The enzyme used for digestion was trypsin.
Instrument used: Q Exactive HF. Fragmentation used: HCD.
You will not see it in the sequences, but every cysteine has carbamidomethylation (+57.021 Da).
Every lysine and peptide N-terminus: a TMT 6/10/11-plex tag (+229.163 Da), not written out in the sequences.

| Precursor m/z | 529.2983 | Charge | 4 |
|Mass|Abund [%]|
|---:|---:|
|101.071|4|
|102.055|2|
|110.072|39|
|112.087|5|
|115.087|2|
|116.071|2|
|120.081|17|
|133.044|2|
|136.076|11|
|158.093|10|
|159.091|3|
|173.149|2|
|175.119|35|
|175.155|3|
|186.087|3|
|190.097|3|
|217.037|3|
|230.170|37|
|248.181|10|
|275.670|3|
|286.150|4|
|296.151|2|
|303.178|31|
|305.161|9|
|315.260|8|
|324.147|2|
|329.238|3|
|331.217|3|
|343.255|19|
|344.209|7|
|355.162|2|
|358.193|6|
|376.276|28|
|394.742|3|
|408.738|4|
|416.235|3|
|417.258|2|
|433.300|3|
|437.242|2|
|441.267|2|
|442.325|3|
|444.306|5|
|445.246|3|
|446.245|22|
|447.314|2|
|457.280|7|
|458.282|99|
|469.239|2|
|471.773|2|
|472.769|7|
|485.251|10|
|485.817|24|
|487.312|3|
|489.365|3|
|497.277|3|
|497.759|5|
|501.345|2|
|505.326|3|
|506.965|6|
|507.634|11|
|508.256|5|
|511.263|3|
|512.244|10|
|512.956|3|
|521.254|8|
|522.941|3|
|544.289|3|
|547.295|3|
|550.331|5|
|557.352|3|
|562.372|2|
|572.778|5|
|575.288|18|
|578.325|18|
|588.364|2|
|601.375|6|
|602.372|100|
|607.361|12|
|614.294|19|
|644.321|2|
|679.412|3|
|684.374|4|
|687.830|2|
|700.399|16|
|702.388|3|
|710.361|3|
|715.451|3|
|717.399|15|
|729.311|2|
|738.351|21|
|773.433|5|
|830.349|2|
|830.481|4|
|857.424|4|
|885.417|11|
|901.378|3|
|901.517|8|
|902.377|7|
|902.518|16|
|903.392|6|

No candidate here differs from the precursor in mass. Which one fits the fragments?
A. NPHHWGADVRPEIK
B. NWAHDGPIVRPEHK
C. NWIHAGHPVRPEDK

NPHHWGADVRPEIK, choice A. How many b and y ions does each candidate match? 11 for A, 2 for B and 3 for C.

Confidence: very strong, 99%
Peaks accounted for: 376.276 = y1, 489.365 = y2, 715.451 = y4, 485.817 = y6²⁺, 607.361 = y9²⁺, 700.399 = y10²⁺, 512.956 = y11³⁺, 441.267 = b2, 578.325 = b3, 358.193 = b4²⁺, 572.778 = b8²⁺, 601.375 = y3-NH3, 550.331 = a3, 102.055 = immonium E, 110.072 = immonium H, 112.087 = immonium R-NH3, 159.091 = immonium W, 230.170 = whole tag